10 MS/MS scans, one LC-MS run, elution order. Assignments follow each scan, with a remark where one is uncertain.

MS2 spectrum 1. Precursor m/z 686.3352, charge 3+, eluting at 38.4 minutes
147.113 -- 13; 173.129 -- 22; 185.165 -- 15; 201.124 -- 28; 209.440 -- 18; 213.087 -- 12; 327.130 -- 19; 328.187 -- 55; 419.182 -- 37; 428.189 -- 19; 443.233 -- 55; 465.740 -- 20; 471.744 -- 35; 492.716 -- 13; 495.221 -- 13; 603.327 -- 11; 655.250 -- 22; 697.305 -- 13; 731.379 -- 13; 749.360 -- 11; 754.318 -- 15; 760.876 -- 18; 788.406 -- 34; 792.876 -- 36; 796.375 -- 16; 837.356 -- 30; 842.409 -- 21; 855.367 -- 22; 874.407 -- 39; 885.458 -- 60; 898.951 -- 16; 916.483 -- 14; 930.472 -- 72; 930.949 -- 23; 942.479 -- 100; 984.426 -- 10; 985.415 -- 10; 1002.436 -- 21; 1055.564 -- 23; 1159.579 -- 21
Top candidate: PDNPAC(cam)VTFIGPGGAGHYVK
Posterior probability: 99%
Other possibilities: none found
Explained intensity: 54%
Taxon: Synechocystis sp.
Fragment ions:
y1 147.11
internal VT-CO 173.13
internal VT 201.12
b2 213.09
b3 327.13
y9^2 443.23
y10^2 471.74
b5 495.22
y5 603.33
b6 655.25
y7 731.38
b7 754.32
y8 788.41
b8-H2O 837.36
b8 855.37
y9 885.46
y10 942.48
b9-H2O 984.43
b9-NH3 985.42
b9 1002.44
y11 1055.56

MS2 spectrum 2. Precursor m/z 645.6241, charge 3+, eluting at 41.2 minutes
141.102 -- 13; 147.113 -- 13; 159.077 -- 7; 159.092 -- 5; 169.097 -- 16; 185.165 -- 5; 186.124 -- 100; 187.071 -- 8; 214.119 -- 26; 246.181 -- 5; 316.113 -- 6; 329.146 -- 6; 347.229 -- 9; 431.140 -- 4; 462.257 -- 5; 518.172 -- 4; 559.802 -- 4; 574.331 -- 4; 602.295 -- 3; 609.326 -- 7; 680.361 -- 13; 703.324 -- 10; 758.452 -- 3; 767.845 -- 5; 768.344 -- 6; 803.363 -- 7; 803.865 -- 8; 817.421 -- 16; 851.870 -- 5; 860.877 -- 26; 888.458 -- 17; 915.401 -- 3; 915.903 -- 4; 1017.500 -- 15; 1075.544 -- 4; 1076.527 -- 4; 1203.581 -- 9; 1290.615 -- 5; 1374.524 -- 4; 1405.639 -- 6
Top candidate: NVDAEDSWEAHAFDTVK via the M+1 peak
Posterior probability: 99%
Other possibilities: none found
Explained intensity: 84%
Taxon: Synechocystis sp.
Fragment ions:
y1 147.11
internal DA-CO 159.08
W immonium 159.09
a2 186.12
internal DA 187.07
b2 214.12
y2 246.18
internal DAE 316.11
b3 329.15
y3 347.23
internal DAED 431.14
y4 462.26
y10^2 602.30
y5 609.33
y6 680.36
y12^2 703.32
y13^2 767.85
y13^2 M+1 768.34
y14^2 803.36
y14^2 M+1 803.87
y7 817.42
y15-H2O^2 851.87
y15^2 860.88
y8 888.46
y9 1017.50
y10 1203.58
y11 1290.62
y12 1405.64

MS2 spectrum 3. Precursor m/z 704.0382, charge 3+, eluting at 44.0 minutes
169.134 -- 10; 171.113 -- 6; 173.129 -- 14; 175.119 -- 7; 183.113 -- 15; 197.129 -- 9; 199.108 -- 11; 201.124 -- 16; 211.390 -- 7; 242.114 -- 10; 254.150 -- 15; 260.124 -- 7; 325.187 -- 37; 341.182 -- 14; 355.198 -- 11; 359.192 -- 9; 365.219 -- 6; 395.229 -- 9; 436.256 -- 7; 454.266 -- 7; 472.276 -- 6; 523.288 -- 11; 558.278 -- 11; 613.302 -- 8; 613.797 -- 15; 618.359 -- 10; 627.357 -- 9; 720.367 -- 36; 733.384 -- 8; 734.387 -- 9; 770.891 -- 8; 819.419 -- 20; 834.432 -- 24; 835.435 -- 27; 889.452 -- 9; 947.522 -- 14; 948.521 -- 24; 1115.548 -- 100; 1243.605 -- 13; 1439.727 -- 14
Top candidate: VTASLPTPVQPEFDTTIHR via the M+1 peak
Posterior probability: 99%
Other possibilities: none found
Explained intensity: 76%
Taxon: Synechocystis sp.
Fragment ions:
internal PV-CO 169.13
internal PT-CO 171.11
a2 173.13
y1 175.12
b2-H2O 183.11
internal PV 197.13
internal PT 199.11
b2 201.12
internal TAS-H2O 242.11
b3-H2O 254.15
internal TAS 260.12
internal PVQ 325.19
b4-H2O 341.18
b4 359.19
internal PTPV 395.23
b5-H2O 454.27
b5 472.28
internal PTPVQ 523.29
y9^2 558.28
y10-H2O^2 613.30
y10-NH3^2 613.80
y5 627.36
y12^2 720.37
y13^2 770.89
y14^2 819.42
y7 889.45
y9 1115.55
y10 1243.61
y12 1439.73

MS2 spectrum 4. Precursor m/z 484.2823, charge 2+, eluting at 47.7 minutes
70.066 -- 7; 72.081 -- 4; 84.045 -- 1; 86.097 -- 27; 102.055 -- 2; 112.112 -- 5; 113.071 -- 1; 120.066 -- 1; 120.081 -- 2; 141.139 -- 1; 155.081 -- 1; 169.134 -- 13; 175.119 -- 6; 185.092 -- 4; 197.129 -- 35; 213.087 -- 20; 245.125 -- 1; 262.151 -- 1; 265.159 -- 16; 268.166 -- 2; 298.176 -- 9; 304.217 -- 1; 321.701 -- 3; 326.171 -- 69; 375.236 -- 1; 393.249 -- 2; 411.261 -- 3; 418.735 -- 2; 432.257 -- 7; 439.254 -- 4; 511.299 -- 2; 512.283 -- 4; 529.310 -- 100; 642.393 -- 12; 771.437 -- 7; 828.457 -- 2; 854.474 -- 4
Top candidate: (+26)-LGELPGLSR
Posterior probability: 90%
Other possibilities: none found
Explained intensity: 89%
Taxon: Synechocystis sp.
Fragment ions:
P immonium 70.07
E-H2O immonium 84.05
L/I immonium 86.10
E immonium 102.06
a1 112.11
internal PG 155.08
a2 169.13
y1 175.12
b2 197.13
y2-NH3 245.13
y2 262.15
y5^2 265.16
internal LPG 268.17
a3 298.18
y6^2 321.70
b3 326.17
y3 375.24
a4 411.26
y4 432.26
b4 439.25
y5-H2O 511.30
y5-NH3 512.28
y5 529.31
y6 642.39
y7 771.44
y8 828.46

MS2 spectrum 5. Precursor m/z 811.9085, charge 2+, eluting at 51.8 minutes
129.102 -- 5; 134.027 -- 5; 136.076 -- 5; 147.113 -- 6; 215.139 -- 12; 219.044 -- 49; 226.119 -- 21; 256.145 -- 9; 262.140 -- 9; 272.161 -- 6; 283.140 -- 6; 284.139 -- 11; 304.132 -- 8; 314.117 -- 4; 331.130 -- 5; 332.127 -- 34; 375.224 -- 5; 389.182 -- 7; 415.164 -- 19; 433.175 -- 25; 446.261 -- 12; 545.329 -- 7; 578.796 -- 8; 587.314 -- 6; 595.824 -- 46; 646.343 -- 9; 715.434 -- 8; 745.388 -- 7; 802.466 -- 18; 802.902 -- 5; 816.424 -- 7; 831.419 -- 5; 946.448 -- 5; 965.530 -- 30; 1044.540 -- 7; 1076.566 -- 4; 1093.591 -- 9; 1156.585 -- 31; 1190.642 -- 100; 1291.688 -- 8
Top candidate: C(cam)GLTPQYSGLVALDK via the M+1 peak
Posterior probability: 90%
Other possibilities: none found
Explained intensity: 58%
Taxon: Synechocystis sp.
Fragment ions:
y1-H2O 129.10
Y immonium 136.08
y1 147.11
internal LT 215.14
internal PQ 226.12
y2 262.14
internal GLT 272.16
y3 375.22
internal PQY 389.18
y4 446.26
y5 545.33
y11-NH3^2 587.31
y11^2 595.82
y12^2 646.34
y7 715.43
y8 802.47
p-NH3^2 802.90
y9 965.53
y10-NH3 1076.57
y10 1093.59
y11 1190.64
y12 1291.69

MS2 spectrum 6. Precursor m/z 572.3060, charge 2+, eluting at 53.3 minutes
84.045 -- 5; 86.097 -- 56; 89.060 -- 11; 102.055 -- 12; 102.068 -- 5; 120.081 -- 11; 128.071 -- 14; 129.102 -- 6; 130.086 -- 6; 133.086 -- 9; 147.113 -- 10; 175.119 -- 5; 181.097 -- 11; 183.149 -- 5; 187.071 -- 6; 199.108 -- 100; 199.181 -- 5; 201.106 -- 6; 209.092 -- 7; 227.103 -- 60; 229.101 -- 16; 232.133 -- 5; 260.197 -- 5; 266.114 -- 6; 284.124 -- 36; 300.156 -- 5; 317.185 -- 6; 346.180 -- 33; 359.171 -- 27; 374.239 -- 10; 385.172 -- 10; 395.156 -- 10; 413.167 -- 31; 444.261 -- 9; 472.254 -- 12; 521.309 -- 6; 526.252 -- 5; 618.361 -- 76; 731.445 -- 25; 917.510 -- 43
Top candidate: (+26)-EAGELPFNIK
Posterior probability: 80%
Other possibilities: none found
Fragment ions:
E-H2O immonium 84.05
L/I immonium 86.10
E immonium 102.06
F immonium 120.08
a1 128.07
y1-H2O 129.10
y1-NH3 130.09
y1 147.11
internal GE 187.07
a2 199.11
b2-H2O 209.09
b2 227.10
y2 260.20
b3-H2O 266.11
b3 284.12
internal GEL 300.16
internal PFN 359.17
y3 374.24
a4 385.17
b4-H2O 395.16
b4 413.17
internal LPFN 472.25
y4 521.31
b5 526.25
y5 618.36
y6 731.45
y8 917.51

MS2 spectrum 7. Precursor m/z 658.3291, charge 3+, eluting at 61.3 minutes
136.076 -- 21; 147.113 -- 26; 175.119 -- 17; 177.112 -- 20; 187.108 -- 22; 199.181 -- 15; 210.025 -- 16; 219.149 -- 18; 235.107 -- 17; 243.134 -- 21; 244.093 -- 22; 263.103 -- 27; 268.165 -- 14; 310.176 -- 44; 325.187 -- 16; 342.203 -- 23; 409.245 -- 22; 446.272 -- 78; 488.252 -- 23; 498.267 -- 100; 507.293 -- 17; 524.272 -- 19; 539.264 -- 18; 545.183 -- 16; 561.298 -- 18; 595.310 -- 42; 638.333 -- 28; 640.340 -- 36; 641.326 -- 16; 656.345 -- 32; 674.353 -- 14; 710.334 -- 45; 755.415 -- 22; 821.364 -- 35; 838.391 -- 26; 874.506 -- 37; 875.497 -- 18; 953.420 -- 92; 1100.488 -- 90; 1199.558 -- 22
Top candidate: VGLSMVSVVFDQDADVYK via the M+1 peak
Posterior probability: 99%
Other possibilities: none found
Explained intensity: 55%
Taxon: Synechocystis sp.
Fragment ions:
Y immonium 136.08
y1 147.11
internal VS 187.11
internal FD-CO 235.11
internal DQ 244.09
internal FD 263.10
y2 310.18
y3 409.25
b5 488.25
y4 524.27
y5 595.31
b7-H2O 656.35
b7 674.35
y6 710.33
b8-H2O 755.42
y7-NH3 821.36
y7 838.39
y8 953.42
y9 1100.49
y10 1199.56

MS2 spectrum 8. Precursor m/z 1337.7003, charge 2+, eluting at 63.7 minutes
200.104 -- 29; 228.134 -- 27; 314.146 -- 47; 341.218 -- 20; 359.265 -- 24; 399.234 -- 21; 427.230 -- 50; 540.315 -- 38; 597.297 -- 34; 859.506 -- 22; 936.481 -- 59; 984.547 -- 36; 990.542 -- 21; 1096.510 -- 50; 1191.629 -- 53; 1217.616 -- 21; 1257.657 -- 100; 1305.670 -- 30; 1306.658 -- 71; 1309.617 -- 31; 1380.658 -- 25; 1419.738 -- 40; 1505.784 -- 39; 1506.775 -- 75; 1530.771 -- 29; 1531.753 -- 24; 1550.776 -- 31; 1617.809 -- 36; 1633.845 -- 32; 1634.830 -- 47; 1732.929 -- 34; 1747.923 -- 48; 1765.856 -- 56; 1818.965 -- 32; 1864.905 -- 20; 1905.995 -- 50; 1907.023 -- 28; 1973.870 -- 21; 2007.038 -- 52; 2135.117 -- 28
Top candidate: AQNLLQTSALQSLN(deam)SNMGMAQLLVK
Posterior probability: 95%
Other possibilities: none found
Explained intensity: 54%
Taxon: Synechocystis sp.
Fragment ions:
b2 200.10
internal NL 228.13
b3 314.15
internal NLL 341.22
y3 359.27
a4 399.23
b4 427.23
b5 540.32
y8 859.51
y9 990.54
y11 1191.63
y12 1306.66
y13 1419.74
y14 1506.78
y15-NH3 1617.81
y15 1634.83
y16 1747.92
y17 1818.97
y18 1906.00
y19 2007.04
y20 2135.12

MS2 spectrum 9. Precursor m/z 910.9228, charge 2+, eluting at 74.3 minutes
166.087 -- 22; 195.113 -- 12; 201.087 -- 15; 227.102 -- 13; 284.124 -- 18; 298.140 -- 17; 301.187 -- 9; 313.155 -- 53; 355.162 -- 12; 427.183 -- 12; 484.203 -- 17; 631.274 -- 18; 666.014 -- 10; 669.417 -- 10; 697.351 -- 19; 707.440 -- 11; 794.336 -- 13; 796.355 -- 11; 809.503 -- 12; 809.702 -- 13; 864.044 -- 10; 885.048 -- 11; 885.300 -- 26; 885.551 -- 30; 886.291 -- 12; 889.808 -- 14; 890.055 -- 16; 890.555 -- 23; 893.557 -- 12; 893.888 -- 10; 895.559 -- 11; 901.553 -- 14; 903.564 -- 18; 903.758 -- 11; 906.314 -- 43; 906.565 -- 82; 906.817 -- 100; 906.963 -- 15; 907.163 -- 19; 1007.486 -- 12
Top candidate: GTGIADTVYFGPEAEFF
Posterior probability: 60%
Other possibilities: none found
Fragment ions:
y1 166.09
y2 313.16
b8-H2O 697.35
y7 796.36
b10-H2O 1007.49

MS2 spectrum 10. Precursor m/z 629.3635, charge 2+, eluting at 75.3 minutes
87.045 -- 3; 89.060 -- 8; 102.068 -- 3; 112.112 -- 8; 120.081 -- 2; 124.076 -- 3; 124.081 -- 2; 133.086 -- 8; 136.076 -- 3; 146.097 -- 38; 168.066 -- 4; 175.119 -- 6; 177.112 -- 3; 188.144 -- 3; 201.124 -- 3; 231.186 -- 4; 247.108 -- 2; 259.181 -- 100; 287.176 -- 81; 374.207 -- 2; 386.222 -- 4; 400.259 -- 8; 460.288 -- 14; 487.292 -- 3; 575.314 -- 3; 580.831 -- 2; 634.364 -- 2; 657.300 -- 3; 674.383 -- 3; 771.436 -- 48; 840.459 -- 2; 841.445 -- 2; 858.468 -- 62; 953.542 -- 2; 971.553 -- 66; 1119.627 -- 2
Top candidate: (+26)-IFISPVDSVVR
Posterior probability: 80%
Other possibilities: none found
Fragment ions:
a1 112.11
F immonium 120.08
y1 175.12
internal IS 201.12
a2 259.18
b2 287.18
y7^2 386.22
b3 400.26
y4 460.29
b4 487.29
y5 575.31
y6 674.38
y7 771.44
y8-H2O 840.46
y8-NH3 841.45
y8 858.47
y9-H2O 953.54
y9 971.55

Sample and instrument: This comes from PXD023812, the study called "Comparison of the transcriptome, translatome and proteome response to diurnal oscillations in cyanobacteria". The sample comes from Synechocystis sp. PCC 6803 substr. GT-I. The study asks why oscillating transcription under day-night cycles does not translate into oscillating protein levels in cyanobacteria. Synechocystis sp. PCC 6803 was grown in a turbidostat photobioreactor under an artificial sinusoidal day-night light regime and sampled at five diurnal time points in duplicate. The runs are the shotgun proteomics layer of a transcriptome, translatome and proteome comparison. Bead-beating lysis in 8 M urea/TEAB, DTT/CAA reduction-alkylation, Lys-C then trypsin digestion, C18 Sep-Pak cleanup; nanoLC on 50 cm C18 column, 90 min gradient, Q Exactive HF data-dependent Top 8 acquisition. Conditions of this sample: strain: PCC 6803 substrain GT-I; material: cells; medium: BG-11; setting: turbidostat photobioreactor, artificial day-night light regime, 7% CO2. Protease for the digest: trypsin. Instrument and fragmentation method: Q Exactive HF, HCD.